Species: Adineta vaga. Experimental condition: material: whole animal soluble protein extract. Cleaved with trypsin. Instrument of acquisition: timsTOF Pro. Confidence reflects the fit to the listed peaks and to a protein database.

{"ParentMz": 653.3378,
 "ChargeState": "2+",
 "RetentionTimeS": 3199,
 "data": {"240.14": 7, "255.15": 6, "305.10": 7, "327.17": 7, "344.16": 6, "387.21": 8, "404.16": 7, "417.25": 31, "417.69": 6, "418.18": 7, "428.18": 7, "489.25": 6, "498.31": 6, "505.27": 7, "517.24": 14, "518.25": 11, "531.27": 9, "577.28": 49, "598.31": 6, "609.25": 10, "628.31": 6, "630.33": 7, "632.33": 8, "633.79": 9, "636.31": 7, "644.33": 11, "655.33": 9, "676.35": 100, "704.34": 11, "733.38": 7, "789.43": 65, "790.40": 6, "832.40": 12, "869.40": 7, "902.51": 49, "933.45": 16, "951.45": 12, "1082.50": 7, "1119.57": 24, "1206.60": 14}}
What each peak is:
y5	676.35
y6	789.43
y4	577.28
y7	902.51
y3	417.25
y9	1119.57
b5	517.24
y10	1206.60
p-H2O²⁺	644.33
int. SGC[+57.0215]L	418.18
b4	404.16
b6	630.33
a5	489.25
Possible identities:
  VSGC[+57.0215]LIVC[+57.0215]IER 99%
Modifications: carbamidomethylation on C4 and carbamidomethylation on C8
Monoisotopic mass: 1304.6581 Da
Matched intensity: 64%
Precursor neutral mass: 1304.661 Da